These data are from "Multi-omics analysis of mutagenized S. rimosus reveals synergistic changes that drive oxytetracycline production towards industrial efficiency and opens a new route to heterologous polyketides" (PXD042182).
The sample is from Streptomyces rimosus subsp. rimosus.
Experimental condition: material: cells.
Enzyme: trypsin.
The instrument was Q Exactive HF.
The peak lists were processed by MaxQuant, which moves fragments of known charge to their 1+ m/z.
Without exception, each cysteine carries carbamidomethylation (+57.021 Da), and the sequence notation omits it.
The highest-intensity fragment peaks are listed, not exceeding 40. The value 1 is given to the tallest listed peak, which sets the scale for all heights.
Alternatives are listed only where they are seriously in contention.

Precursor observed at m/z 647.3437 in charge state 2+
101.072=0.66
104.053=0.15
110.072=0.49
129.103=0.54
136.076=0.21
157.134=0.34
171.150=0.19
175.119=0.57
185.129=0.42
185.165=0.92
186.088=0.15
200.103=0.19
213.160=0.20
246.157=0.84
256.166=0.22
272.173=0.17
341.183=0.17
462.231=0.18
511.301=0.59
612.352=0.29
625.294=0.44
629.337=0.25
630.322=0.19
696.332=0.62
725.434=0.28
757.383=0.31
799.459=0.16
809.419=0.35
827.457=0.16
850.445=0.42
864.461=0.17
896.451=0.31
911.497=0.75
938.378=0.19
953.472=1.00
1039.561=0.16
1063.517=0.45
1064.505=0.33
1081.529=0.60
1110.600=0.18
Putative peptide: LVQGSLAYTDAR
Estimated probability: 99%
Formula: C56H92N16O19 | Matched intensity: 58% | Bonds covered: 9 of 11 | From protein: Small RNA 2'-O-methyltransferase (SRIMR7_09145, A0ABY3YXG5) | Location: 379-390 | Taxon: Streptomyces rimosus | Order not fixed by the main ion series: L1-V2, T9-D10
Peaks accounted for: y9 at 953.472, a2 at 185.165, y2 at 246.157, imm(Q) at 101.072, y6 at 696.332, y10 at 1081.529, y1 at 175.119, y10-H2O at 1063.517, y5 at 625.294, int(LA) at 185.129, y7 at 809.419, int(LA-CO) at 157.134, y10-NH3 at 1064.505, y8 at 896.451, imm(Y) at 136.076, b2 at 213.160, y4 at 462.231, int(QG) at 186.088